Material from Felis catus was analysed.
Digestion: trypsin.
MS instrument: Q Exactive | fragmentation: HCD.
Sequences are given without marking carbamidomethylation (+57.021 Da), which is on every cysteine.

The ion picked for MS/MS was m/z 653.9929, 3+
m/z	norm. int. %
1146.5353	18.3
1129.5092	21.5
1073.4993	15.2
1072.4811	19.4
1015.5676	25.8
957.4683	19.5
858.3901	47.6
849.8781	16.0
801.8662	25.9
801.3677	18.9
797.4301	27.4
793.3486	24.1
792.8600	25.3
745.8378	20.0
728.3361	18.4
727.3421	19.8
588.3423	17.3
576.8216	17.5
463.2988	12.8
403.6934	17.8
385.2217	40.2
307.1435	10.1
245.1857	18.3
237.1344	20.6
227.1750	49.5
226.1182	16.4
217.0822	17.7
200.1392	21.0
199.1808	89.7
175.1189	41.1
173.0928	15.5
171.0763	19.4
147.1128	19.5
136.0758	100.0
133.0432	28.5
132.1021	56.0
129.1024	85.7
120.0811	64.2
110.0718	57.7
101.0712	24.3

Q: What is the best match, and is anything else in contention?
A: LIVHNGYCDGKSEQNIL
Reliability: near certain

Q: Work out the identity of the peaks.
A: 101.0712 -> immonium Q, 110.0718 -> immonium H, 132.1021 -> y1+, 133.0432 -> immonium C(cam), 136.0758 -> immonium Y, 199.1808 -> a2+, 217.0822 -> internal SE, 227.1750 -> b2+, 237.1344 -> internal VH, 245.1857 -> y2+, 463.2988 -> b4+, 728.3361 -> b13-H2O++, 792.8600 -> b14-NH3++, 797.4301 -> b7+, 801.3677 -> b14++, 801.8662 -> b14++ 13C, 849.8781 -> b15-NH3++, 858.3901 -> b15++, 957.4683 -> b8+, 1072.4811 -> b9+, 1129.5092 -> b10+

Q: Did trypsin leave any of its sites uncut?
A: 1; cleavage was missed after K11.

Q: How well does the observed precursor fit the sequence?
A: Error in ppm: +2.5 (calculated m/z 653.9913).